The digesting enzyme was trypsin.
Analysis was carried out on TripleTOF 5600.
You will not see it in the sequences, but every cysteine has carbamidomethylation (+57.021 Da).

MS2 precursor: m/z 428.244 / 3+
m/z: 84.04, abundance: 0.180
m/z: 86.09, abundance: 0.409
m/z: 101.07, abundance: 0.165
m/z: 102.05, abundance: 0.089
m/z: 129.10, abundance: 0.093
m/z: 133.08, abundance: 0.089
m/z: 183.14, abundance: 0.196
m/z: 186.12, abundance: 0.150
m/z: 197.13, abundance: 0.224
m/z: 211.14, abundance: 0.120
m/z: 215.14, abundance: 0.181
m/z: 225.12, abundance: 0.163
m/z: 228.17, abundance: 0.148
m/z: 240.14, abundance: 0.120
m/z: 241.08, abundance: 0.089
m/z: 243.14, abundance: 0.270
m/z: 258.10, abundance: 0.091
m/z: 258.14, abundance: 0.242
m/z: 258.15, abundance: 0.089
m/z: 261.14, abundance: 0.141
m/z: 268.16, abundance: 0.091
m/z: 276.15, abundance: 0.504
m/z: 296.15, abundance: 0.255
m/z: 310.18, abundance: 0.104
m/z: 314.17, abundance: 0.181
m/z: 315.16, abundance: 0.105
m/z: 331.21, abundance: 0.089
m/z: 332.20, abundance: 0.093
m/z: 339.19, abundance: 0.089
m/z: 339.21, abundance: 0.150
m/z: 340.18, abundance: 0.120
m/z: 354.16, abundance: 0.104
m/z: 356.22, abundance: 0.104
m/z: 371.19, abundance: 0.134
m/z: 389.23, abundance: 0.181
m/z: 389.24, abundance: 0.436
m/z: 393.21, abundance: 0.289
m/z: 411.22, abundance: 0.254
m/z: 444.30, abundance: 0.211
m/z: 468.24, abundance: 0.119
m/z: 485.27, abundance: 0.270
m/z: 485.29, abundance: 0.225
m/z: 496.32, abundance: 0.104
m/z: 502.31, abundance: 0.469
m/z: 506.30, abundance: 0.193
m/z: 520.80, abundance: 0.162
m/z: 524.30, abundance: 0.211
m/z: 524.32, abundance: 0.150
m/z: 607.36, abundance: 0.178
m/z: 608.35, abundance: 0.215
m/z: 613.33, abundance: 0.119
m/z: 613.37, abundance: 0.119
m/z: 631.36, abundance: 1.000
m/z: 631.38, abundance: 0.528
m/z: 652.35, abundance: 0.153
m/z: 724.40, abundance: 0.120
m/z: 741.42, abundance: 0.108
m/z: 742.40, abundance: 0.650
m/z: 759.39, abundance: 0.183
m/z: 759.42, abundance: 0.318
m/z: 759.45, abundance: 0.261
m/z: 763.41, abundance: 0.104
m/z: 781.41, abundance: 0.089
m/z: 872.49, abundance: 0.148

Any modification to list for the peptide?
Nope.

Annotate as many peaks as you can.
631.36 -> y5 | 742.40 -> y6-NH3 | 276.15 -> y2 | 502.31 -> y4 | 389.24 -> y3 | 86.09 -> imm(L/I) | 759.42 -> y6 | 393.21 -> b4-H2O | 243.14 -> b2 | 296.15 -> b3-H2O | 411.22 -> b4 | 258.14 -> y2-H2O | 485.29 -> y8 2+ | 524.30 -> b5 | 506.30 -> b5-H2O | 215.14 -> a2 | 314.17 -> b3 | 225.12 -> b2-H2O | 520.80 -> y9 2+ | 652.35 -> b6 | 186.12 -> y3-H2O 2+ | 872.49 -> y7 | 371.19 -> internal LQE | 211.14 -> internal PL | 468.24 -> internal PLQE | 613.37 -> y5-H2O | 741.42 -> y6-H2O | 763.41 -> b7-H2O | 356.22 -> internal ELI | 258.10 -> internal QE | 781.41 -> b7

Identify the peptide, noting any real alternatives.
- ELAPLQELIEK	secure, 99%